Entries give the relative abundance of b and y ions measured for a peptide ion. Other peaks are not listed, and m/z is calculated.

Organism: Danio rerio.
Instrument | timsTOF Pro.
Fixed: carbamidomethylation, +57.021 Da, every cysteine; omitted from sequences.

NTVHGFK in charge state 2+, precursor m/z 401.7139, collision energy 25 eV
mass=294.1812, height=48 "y2"
mass=351.2027, height=60 "y3"
mass=488.2616, height=67 "y4"
mass=509.2467, height=64 "b5"
mass=587.3300, height=100 "y5"
mass=688.3777, height=16 "y6"

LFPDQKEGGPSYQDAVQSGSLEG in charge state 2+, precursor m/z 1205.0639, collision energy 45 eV
mass=261.1598, height=52 "b2"
mass=318.1660, height=18 "y3"
mass=358.2125, height=61 "b3"
mass=405.1980, height=68 "y4"
mass=462.2195, height=67 "y5"
mass=473.2395, height=45 "b4"
mass=549.2515, height=74 "y6"
mass=601.2980, height=30 "b5"
mass=677.3101, height=77 "y7"
mass=729.3930, height=100 "b6"
mass=776.3785, height=85 "y8"
mass=847.4156, height=33 "y9"
mass=858.4356, height=88 "b7"
mass=915.4570, height=32 "b8"
mass=972.4785, height=35 "b9"
mass=1090.5011, height=35 "y11"
mass=1447.6852, height=15 "b13"

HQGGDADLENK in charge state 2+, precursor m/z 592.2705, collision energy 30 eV
mass=261.1557, height=30 "y2"
mass=266.1248, height=98 "b2"
mass=495.1946, height=16 "b5"
mass=503.2824, height=21 "y4"
mass=566.2318, height=98 "b6"
mass=618.3093, height=100 "y5"
mass=681.2587, height=79 "b7"
mass=689.3464, height=30 "y6"
mass=794.3428, height=89 "b8"
mass=861.3948, height=15 "y8"
mass=918.4163, height=36 "y9"
mass=923.3854, height=15 "b9"
mass=1037.4282, height=64 "b10"
mass=1046.4749, height=16 "y10"

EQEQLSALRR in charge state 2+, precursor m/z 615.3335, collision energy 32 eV
mass=258.1085, height=100 "b2"
mass=331.2201, height=62 "y2"
mass=387.1510, height=54 "b3"
mass=515.2096, height=33 "b4"
mass=515.3412, height=51 "y4"
mass=602.3733, height=28 "y5"
mass=628.2937, height=11 "b5"
mass=715.4573, height=53 "y6"
mass=843.5159, height=59 "y7"
mass=972.5585, height=31 "y8"
mass=1055.5480, height=36 "b9"

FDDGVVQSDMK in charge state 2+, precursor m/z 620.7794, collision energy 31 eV
mass=263.1026, height=34 "b2"
mass=278.1533, height=31 "y2"
mass=378.1296, height=21 "b3"
mass=393.1802, height=20 "y3"
mass=435.1510, height=26 "b4"
mass=480.2122, height=58 "y4"
mass=534.2195, height=27 "b5"
mass=608.2708, height=67 "y5"
mass=633.2878, height=12 "b6"
mass=707.3392, height=100 "y6"
mass=806.4077, height=16 "y7"
mass=863.4291, height=17 "y8"
mass=978.4561, height=16 "y9"
mass=1093.4830, height=4 "y10"

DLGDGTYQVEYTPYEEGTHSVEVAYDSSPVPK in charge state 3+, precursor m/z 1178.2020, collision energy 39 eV
mass=286.1397, height=27 "b3"
mass=458.1881, height=100 "b5"
mass=722.2991, height=91 "b7"
mass=850.3577, height=10 "b8"
mass=949.4261, height=34 "b9"
mass=963.4782, height=29 "y9"
mass=1078.4581, height=28 "b19++"
mass=1078.4688, height=10 "b10"
mass=1096.0132, height=67 "y20++"
mass=1121.9742, height=56 "b20++"
mass=1228.0686, height=15 "y22++"
mass=1241.5321, height=10 "b11"
mass=1292.5900, height=45 "y23++"
mass=1321.0825, height=51 "b24++"
mass=1406.1534, height=35 "y25++"

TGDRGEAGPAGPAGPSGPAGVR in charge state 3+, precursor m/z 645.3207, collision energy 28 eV
mass=370.7061, height=80 "y8++"
mass=399.2169, height=41 "y9++"
mass=421.1936, height=92 "b9++"
mass=430.2045, height=61 "b4"
mass=483.2618, height=39 "y11++"
mass=485.2229, height=69 "b11++"
mass=499.2987, height=72 "y5"
mass=511.7725, height=82 "y12++"
mass=533.7493, height=97 "b12++"
mass=556.3202, height=57 "y6"
mass=569.2678, height=100 "b13++"
mass=597.7786, height=100 "b14++"
mass=616.2686, height=93 "b6"
mass=643.3522, height=15 "y7"
mass=646.3049, height=79 "b15++"
mass=687.3057, height=20 "b7"
mass=689.8209, height=59 "b16++"
mass=740.4050, height=66 "y8"
mass=744.3271, height=77 "b8"
mass=797.4265, height=69 "y9"
mass=868.4636, height=15 "y10"
mass=912.4170, height=89 "b10"
mass=965.5163, height=15 "y11"
mass=969.4385, height=59 "b11"
mass=1022.5378, height=51 "y12"
mass=1093.5748, height=25 "y13"
mass=1194.5498, height=66 "b14"

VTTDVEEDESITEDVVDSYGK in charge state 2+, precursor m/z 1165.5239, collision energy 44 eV
mass=204.1343, height=33 "y2"
mass=367.1976, height=69 "y3"
mass=417.1980, height=100 "b4"
mass=454.2296, height=33 "y4"
mass=516.2664, height=85 "b5"
mass=569.2566, height=61 "y5"
mass=645.3090, height=97 "b6"
mass=668.3250, height=33 "y6"
mass=767.3934, height=15 "y7"
mass=774.3516, height=51 "b7"
mass=882.4203, height=64 "y8"
mass=889.3785, height=58 "b8"
mass=1011.4630, height=15 "y9"
mass=1018.4211, height=30 "b9"
mass=1105.4531, height=16 "b10"
mass=1112.5106, height=36 "y10"
mass=1218.5372, height=55 "b11"
mass=1225.5947, height=13 "y11"
mass=1312.6267, height=13 "y12"
mass=1441.6693, height=16 "y13"
mass=1685.7389, height=16 "y15"

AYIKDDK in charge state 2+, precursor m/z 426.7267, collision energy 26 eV
mass=235.1077, height=12 "b2"
mass=262.1397, height=22 "y2"
mass=377.1667, height=77 "y3"
mass=505.2617, height=100 "y4"
mass=591.3137, height=20 "b5"
mass=618.3457, height=44 "y5"
mass=781.4091, height=18 "y6"

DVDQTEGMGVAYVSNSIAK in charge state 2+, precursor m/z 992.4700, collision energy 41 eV
mass=215.1026, height=37 "b2"
mass=218.1499, height=57 "y2"
mass=330.1296, height=44 "b3"
mass=331.2340, height=48 "y3"
mass=418.2660, height=56 "y4"
mass=458.1881, height=40 "b4"
mass=532.3090, height=56 "y5"
mass=559.2358, height=90 "b5"
mass=619.3409, height=76 "y6"
mass=688.2784, height=100 "b6"
mass=718.4094, height=72 "y7"
mass=745.2999, height=64 "b7"
mass=876.3404, height=78 "b8"
mass=881.4727, height=60 "y8"
mass=933.3618, height=21 "b9"
mass=952.5098, height=51 "y9"
mass=1032.4303, height=10 "b10"
mass=1051.5782, height=24 "y10"
mass=1103.4674, height=49 "b11"
mass=1108.5997, height=29 "y11"
mass=1266.5306, height=10 "b12"
mass=1296.6616, height=38 "y13"
mass=1425.7042, height=50 "y14"

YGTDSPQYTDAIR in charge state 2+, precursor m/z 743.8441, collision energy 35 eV
mass=221.0921, height=46 "b2"
mass=322.1397, height=75 "b3"
mass=359.2401, height=70 "y3"
mass=437.1667, height=84 "b4"
mass=474.2671, height=16 "y4"
mass=524.1987, height=100 "b5"
mass=575.3148, height=18 "y5"
mass=621.2515, height=33 "b6"
mass=738.3781, height=16 "y6"
mass=749.3101, height=32 "b7"
mass=866.4366, height=65 "y7"
mass=963.4894, height=42 "y8"
mass=1050.5215, height=72 "y9"
mass=1323.6176, height=35 "y12"

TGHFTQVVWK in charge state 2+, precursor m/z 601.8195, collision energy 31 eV
mass=296.1353, height=59 "b3"
mass=333.1921, height=100 "y2"
mass=432.2605, height=66 "y3"
mass=443.2037, height=7 "b4"
mass=531.3289, height=37 "y4"
mass=544.2514, height=19 "b5"
mass=659.3875, height=27 "y5"
mass=672.3100, height=46 "b6"
mass=760.4352, height=35 "y6"
mass=771.3784, height=46 "b7"
mass=870.4468, height=47 "b8"
mass=907.5036, height=34 "y7"
mass=1044.5625, height=14 "y8"
mass=1056.5261, height=6 "b9"